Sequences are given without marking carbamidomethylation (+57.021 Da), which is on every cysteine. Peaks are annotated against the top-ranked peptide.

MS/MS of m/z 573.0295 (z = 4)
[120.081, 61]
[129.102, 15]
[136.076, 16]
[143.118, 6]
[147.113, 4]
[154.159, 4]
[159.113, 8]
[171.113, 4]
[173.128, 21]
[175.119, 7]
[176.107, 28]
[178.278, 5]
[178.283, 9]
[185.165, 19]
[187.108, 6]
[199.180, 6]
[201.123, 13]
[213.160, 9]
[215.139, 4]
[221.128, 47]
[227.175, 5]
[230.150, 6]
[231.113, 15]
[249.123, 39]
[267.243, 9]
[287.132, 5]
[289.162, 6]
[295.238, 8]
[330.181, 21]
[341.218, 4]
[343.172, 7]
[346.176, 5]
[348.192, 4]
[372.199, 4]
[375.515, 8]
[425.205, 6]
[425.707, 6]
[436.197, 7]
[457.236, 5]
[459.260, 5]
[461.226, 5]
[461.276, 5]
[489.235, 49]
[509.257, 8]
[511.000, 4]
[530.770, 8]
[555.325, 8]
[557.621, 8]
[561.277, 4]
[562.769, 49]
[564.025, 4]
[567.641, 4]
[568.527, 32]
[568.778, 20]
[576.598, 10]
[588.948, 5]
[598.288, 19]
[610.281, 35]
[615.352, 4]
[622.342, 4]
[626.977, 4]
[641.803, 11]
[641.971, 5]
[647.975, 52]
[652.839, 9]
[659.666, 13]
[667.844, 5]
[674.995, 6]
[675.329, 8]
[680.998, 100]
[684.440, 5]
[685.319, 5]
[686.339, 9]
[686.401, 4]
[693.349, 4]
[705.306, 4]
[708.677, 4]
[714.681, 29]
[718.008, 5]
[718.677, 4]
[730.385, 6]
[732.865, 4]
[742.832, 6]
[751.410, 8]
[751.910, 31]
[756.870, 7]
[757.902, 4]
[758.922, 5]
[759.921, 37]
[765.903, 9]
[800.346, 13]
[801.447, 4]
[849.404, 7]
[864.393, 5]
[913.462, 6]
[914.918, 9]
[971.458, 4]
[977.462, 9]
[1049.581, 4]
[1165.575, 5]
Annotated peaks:
175.119,y1 +R
289.162,y3 +GG
436.197,y4 +M[Oxidation]
287.132,y5^2+ +H
686.339,y6 +L
849.404,y7 +Y
425.205,y7^2+
977.462,y9 +GA
489.235,y9^2+
562.769,y10^2+ +F
375.515,y10^3+
598.288,y11^2+ +A
641.803,y12^2+ +S
685.319,y13^2+ +S
742.832,y14^2+ +D
800.346,y15^2+ +D
864.393,y16^2+ +K
576.598,y16^3+
914.918,y17^2+ +T
610.281,y17^3+
971.458,y18^2+ +L
647.975,y18^3+
680.998,y19^3+ +V
511.000,y19^4+
714.681,y20^3+ +T
249.123,b2 +FT
348.192,b3 +V
461.276,b4 +L
1165.575,b11
372.199,y4-CH4SO
509.257,y5-CH4SO
622.342,y6-CH4SO
913.462,y9-CH4SO
457.236,y9-CH4SO^2+
530.770,y10-CH4SO^2+
231.113,b2-H2O
330.181,b3-H2O
221.128,a2
568.527,precursor-H2O^4+
568.778,precursor-NH3^4+
173.128,internal TV-CO
185.165,internal VL-CO
201.123,internal TV
213.160,internal VL
215.139,internal LT
230.150,internal TK
120.081,Imm-F
136.076,Imm-Y
425.707,y7^2+ iso1
Best match: FTVLTKDDSSAFGAYLHM[Oxidation]GGR (99%)
Chemical formula: C101H153N27O32S
Calculated monoisotopic mass: 2288.0896 Da
Precursor mass error: -0.3 ppm
Share of listed intensity explained: 69%
Backbone bonds with an ion: 18 of 20
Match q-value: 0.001
Neutral mass: 2288.089 Da
Order not fixed by the main ion series: G13-A14

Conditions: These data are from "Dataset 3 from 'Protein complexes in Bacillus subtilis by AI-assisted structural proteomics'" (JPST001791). The biological material was derived from Bacillus subtilis subsp. subtilis str. 168. Sample details: strain: 168; material: cells, soluble proteome; treatment: in-cell crosslinking with DSSO; extract: crosslinked peptides enriched by cation exchange and size exclusion chromatography. Digestion was done with trypsin. The spectra were recorded on Orbitrap Fusion Lumos.